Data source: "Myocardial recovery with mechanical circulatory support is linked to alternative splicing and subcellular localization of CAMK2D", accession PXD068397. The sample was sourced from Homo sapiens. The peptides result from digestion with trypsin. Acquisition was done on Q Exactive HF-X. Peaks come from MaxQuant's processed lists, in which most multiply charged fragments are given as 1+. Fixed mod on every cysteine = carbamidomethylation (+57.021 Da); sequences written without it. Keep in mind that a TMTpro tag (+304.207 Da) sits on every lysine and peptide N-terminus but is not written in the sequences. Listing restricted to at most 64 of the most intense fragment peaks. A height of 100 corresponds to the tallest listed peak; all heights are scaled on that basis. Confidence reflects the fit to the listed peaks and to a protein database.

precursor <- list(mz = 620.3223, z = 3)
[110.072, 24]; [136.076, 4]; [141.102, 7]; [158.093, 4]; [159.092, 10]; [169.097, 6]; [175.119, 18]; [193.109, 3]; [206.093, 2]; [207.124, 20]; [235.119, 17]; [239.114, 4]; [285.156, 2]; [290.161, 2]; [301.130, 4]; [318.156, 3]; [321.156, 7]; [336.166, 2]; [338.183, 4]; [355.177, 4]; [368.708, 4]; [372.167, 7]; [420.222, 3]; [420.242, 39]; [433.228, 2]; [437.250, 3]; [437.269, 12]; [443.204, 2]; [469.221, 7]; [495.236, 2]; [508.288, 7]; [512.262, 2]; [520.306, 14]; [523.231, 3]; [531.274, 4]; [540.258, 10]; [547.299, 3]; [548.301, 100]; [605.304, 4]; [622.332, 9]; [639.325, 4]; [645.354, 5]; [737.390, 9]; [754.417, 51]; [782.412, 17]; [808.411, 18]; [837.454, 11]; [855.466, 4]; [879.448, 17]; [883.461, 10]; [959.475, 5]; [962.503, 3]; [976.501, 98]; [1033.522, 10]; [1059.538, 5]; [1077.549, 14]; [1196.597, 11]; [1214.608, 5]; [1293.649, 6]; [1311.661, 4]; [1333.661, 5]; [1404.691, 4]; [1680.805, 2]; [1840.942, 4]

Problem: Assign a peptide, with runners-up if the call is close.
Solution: DQPHTPAWNAVYR (near certain, 99%)

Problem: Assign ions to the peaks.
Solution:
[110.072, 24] H immonium; [136.076, 4] Y immonium; [141.102, 7] int(PA-CO); [158.093, 4] y(1)-NH3; [159.092, 10] W immonium; [169.097, 6] int(PA); [175.119, 18] y(1); [193.109, 3] none; [206.093, 2] none; [207.124, 20] int(PH-CO); [235.119, 17] int(PH); [239.114, 4] int(HT); [285.156, 2] int(NAV); [290.161, 2] none; [301.130, 4] int(WN); [318.156, 3] int(PHT-H2O); [321.156, 7] y(2)-NH3; [336.166, 2] int(PHT); [338.183, 4] y(2); [355.177, 4] int(PAW); [368.708, 4] none; [372.167, 7] int(AWN); [420.222, 3] y(3)-NH3; [420.242, 39] b(1); [433.228, 2] b(5)-H2O++; [437.250, 3] y(3); [437.269, 12] none; [443.204, 2] int(AWNA); [469.221, 7] int(PAWN); [495.236, 2] none; [508.288, 7] y(4); [512.262, 2] none; [520.306, 14] a(2); [523.231, 3] none; [531.274, 4] b(2)-NH3; [540.258, 10] int(PAWNA); [547.299, 3] none; [548.301, 100] b(2); [605.304, 4] y(5)-NH3; [622.332, 9] y(5); [639.325, 4] int(PAWNAV); [645.354, 5] b(3); [737.390, 9] none; [754.417, 51] a(4); [782.412, 17] b(4); [808.411, 18] y(6); [837.454, 11] none; [855.466, 4] a(5); [879.448, 17] y(7); [883.461, 10] b(5); [959.475, 5] y(8)-NH3; [962.503, 3] b(6)-H2O; [976.501, 98] y(8); [1033.522, 10] none; [1059.538, 5] y(9)-H2O; [1077.549, 14] y(9); [1196.597, 11] y(10)-H2O; [1214.608, 5] y(10); [1293.649, 6] y(11)-H2O; [1311.661, 4] y(11); [1333.661, 5] b(9)-H2O; [1404.691, 4] b(10)-H2O; [1680.805, 2] none; [1840.942, 4] none

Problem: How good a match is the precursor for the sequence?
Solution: The expected m/z is 620.3222, making the error +0.2 ppm.

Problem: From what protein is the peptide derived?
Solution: Cadherin-2 (CDH2, P19022), residues 409 to 421.